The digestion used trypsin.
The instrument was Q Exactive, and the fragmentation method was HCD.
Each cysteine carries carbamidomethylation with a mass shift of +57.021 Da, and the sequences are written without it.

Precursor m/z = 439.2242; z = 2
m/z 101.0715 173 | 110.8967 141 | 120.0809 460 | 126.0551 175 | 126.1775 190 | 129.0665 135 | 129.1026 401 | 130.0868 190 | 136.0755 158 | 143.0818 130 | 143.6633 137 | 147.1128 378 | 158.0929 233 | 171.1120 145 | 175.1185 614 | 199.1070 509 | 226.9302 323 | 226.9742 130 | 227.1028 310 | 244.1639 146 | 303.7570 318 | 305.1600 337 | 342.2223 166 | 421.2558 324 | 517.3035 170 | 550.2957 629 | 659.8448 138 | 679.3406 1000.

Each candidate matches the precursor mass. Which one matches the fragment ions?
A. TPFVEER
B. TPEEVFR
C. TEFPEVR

Candidate B, TPEEVFR.

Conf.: 0.95
Interpreted peaks: y1 +R at 175.12, y3 +VF at 421.26, y4 +E at 550.30, y5 +E at 679.34, b2 +TP at 199.11, y1-17 at 158.09, y2-17 at 305.16, a2 at 171.11, internal-PE at 227.10, imm F at 120.08